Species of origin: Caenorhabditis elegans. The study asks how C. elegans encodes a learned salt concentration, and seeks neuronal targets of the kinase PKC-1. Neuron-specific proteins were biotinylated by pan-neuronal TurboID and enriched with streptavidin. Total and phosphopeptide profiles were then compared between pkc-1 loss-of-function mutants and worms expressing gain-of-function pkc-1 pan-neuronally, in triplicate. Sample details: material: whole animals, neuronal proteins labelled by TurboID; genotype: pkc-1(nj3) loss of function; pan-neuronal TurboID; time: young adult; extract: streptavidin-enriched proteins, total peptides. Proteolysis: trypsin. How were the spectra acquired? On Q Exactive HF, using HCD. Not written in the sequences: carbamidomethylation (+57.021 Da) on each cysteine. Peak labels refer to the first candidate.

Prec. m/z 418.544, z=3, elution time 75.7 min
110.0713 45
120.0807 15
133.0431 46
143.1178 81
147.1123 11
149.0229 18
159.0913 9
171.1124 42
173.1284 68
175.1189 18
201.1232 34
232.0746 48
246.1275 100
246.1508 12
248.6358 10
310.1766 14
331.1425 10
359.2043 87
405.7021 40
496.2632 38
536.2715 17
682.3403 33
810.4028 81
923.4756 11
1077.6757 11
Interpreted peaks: y1+ +R = 175.1189, y3+ +PS = 359.2043, y4+ +H = 496.2632, y4++ = 248.6358, y5+ +W = 682.3403, y7+ +GA = 810.4028, y7++ = 405.7021, y8+ +I = 923.4756, b2+ +VA = 171.1124, b3+ +C = 331.1425, a2+ = 143.1178, internal AC = 232.0746, immonium H = 110.0713, immonium C(cam) = 133.0431, immonium W = 159.0913
Match: VACIGAWHPSR
How sure: 0.99
Elemental formula: C55H84N18O14S | Theoretical neutral mass: 1252.6135 Da | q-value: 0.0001 | Source protein: Large ribosomal subunit protein uL3 (rpl-3, P50880) | Position in protein: 251-261 | Organism: Caenorhabditis elegans | Precursor neutral mass: 1252.610 Da